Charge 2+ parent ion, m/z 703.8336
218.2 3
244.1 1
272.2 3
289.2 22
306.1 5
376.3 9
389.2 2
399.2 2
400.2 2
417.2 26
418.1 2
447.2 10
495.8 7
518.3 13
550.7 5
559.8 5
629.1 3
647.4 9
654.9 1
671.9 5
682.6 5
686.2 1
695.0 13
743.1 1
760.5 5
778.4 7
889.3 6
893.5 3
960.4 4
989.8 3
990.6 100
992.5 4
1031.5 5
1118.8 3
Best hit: C(cam)GAQPDMEAAK(tmt)
ID confidence: 99%
PTMs: carbamidomethylation on C1 and a TMT 6/10/11-plex tag on K11 | Chemical formula: C54[13C]4H96N15[15N]O20S2 | Calculated mass: 1405.6533 Da | Intensity explained: 86% | Bonds covered: 9 of 10 | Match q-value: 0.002 | Measured neutral mass: 1405.653 Da | Order not fixed by the main ion series: C1-G2
Peak labels: y1 = 376.3, y2 = 447.2, y3 = 518.3, y4 = 647.4, y5 = 778.4, y6 = 893.5, y7 = 990.6, y7²⁺ = 495.8, y8 = 1118.8, y8²⁺ = 559.8, b2 = 218.2, b3 = 289.2, b4 = 417.2, b6 = 629.1, b8 = 889.3, b9 = 960.4, b10 = 1031.5, b3-NH3 = 272.2, b4-H2O = 399.2, precursor-H2O²⁺ = 695.0, b4 13C = 418.1

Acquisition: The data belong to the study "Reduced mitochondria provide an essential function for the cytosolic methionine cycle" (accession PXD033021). Sample source (organism): Paratrimastix pyriformis. Recorded for this sample: material: cells; tmt channels: differential centrifugation subcellular fractions (LOPIT). Protease for the digest: trypsin. Fragmentation by CID; spectra measured on Orbitrap Fusion. Fragment tolerance: 0.5 m/z.